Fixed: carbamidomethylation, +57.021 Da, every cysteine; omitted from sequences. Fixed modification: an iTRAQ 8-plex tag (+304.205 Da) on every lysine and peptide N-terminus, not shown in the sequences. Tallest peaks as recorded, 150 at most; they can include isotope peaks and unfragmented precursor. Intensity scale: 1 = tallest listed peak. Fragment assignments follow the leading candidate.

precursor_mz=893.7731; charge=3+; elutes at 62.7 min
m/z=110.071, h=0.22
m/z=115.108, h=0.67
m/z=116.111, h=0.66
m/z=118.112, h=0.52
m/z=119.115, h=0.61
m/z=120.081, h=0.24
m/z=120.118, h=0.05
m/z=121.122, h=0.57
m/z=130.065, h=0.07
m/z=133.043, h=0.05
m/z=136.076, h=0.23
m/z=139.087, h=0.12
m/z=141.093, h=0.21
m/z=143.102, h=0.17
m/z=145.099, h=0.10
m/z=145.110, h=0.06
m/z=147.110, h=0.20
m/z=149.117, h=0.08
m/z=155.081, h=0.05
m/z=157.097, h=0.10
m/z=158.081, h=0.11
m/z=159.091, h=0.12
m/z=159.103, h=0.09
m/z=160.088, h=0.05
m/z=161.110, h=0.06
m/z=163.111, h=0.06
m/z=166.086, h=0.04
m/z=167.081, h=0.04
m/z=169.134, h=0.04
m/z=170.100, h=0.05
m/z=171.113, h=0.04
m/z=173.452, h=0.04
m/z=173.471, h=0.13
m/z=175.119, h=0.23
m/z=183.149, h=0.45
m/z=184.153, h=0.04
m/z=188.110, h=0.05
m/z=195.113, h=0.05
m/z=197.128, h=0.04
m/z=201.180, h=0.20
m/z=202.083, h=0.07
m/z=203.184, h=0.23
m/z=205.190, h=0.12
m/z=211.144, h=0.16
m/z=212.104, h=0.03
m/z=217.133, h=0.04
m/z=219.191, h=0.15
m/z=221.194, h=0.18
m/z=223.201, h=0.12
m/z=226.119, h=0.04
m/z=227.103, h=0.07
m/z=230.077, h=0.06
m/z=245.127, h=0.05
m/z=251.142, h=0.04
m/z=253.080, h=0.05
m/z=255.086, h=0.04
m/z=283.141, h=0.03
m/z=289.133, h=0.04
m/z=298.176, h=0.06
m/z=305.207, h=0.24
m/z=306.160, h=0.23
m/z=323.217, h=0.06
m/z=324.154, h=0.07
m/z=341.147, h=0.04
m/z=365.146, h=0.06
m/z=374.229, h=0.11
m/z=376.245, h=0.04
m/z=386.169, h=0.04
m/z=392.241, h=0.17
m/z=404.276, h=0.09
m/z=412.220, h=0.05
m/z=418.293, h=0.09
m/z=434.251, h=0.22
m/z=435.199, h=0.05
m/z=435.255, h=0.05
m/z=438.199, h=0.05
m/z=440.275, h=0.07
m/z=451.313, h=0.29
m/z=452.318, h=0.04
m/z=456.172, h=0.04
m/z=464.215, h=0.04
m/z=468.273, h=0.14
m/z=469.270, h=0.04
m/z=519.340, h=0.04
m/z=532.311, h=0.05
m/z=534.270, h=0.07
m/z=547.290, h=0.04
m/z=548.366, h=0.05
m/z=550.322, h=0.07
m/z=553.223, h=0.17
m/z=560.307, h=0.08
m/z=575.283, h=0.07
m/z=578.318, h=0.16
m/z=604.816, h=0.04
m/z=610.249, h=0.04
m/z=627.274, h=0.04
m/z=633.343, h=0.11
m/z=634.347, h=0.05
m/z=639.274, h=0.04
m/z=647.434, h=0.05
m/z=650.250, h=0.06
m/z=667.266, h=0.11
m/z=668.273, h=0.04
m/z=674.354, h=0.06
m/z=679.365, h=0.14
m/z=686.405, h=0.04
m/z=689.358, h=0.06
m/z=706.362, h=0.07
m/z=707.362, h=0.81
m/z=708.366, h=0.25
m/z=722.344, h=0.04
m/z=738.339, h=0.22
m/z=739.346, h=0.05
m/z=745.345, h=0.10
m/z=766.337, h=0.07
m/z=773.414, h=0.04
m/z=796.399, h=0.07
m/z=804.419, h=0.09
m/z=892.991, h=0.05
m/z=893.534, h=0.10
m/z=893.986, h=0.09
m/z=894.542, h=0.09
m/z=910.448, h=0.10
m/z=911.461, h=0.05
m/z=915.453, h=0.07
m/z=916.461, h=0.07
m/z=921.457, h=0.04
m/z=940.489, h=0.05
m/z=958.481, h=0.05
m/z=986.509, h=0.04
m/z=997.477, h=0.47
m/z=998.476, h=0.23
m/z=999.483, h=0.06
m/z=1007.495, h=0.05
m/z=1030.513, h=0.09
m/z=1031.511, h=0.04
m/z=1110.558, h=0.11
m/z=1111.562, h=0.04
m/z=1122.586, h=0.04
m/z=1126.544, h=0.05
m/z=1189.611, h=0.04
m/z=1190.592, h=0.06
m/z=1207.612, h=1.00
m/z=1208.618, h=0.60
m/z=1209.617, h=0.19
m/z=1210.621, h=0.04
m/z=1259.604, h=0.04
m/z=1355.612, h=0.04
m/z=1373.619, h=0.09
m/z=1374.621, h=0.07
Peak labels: 175.12 is y1 +R, 306.16 is y2 +M, 435.20 is y3 +E, 534.27 is y4 +V, 633.34 is y5 +V, 796.40 is y6 +Y, 910.45 is y7 +N, 997.48 is y8 +S, 1110.56 is y9 +I, 1207.61 is y10 +P, 392.24 is b1 +S, 578.32 is b2 +W, 707.36 is b3 +E, 804.42 is b4 +P, 1030.51 is b6 +PE, 1259.60 is b8 +ND, 1373.62 is b10 +GG, 289.13 is y2-NH3, 1189.61 is y10-H2O, 1190.59 is y10-NH3, 560.31 is b2-H2O, 689.36 is b3-H2O, 1126.54 is b7-H2O, 1355.61 is b10-H2O, 550.32 is a2, 679.37 is a3, 230.08 is int. DGG, 298.18 is int. PIS, 324.15 is int. EPP, 341.15 is int. PEN, 365.15 is int. SNY, 412.22 is int. PISN, 438.20 is int. PPEN, 456.17 is int. PEND, 464.22 is int. SNYV, 553.22 is int. PPEND, 575.28 is int. PISNY, 610.25 is int. PPENDG, 674.35 is int. PISNYV, 136.08 is Y immonium, 159.09 is W immonium, 115.11 is reporter, 116.11 is reporter, 118.11 is reporter, 119.12 is reporter, 120.12 is reporter, 121.12 is reporter, 634.35 is y5 M+1, 708.37 is b3 M+1, 998.48 is y8 M+1, 999.48 is y8 M+2, 1031.51 is b6 M+1, 1111.56 is y9 M+1, 1208.62 is y10 M+1, 1209.62 is y10 M+2, 1210.62 is y10 M+3, 1374.62 is b10 M+1
Potential peptides: {"SWEPPENDGGVPISNYVVEMR": "99%"}
Bond coverage: 17 of 20 | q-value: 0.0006 | Cleavage: one end was not made by the enzyme

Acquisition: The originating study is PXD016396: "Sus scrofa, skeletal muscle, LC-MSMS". The sample derives from Sus scrofa domesticus. Muscle lysed in SDS/urea buffer with PMSF, reduced with TCEP, alkylated with iodoacetamide, trypsin digested, iTRAQ 8-plex labelled, pooled and fractionated; nano-LC-MS/MS on an Orbitrap instrument. Experimental condition: run type: fraction series; strain: Duroc x Landrace x Large White crossbred; material: longissimus dorsi skeletal muscle; multiplexed diets: control (1.31% lysine), lysine deficiency (0.83% lysine), lysine rescue, pooled reference; fraction: 14. Digestion protease: trypsin. Measured on Orbitrap Fusion (HCD).